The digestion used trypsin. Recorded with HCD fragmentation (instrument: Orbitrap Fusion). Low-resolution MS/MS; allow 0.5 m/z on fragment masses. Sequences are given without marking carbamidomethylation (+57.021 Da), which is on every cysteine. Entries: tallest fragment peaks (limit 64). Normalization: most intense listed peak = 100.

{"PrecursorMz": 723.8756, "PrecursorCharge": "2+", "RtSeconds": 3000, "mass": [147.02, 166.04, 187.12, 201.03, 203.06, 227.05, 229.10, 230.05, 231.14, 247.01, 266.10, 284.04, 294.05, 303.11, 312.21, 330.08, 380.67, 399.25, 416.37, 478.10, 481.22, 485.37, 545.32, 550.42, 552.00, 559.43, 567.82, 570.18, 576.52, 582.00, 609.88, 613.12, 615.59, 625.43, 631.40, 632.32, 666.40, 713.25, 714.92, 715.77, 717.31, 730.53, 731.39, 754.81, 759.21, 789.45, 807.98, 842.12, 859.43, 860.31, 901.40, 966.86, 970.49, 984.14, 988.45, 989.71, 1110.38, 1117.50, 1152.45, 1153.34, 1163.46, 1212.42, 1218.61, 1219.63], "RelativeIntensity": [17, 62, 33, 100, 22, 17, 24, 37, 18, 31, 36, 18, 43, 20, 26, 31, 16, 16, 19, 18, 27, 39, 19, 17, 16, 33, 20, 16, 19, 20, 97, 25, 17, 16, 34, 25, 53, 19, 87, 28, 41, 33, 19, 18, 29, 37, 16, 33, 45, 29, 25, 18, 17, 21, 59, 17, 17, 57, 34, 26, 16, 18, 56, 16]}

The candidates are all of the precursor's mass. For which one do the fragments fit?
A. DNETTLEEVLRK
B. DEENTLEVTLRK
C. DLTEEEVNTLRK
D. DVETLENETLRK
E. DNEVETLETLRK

Answer: C
b and y ions matched: 5 for A, 4 for B, 15 for C, 6 for D and 9 for E.

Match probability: 99%
Matched peaks: {"a2": 201.03, "y10^2": 609.88, "precursor-18^2": 714.92, "y8": 988.45, "y9": 1117.50, "y10": 1218.61, "y11^2": 666.40, "y7": 859.43, "b6": 717.31, "y5": 631.40, "y6": 730.53, "y9^2": 559.43, "b3": 330.08, "y7+i": 860.31, "b3-18": 312.21, "b2": 229.10, "y2": 303.11, "y6+i": 731.39, "y3": 416.37, "y1": 147.02, "y9-18^2": 550.42, "y8-18": 970.49, "b5-18": 570.18, "y10+i": 1219.63, "y3-17": 399.25}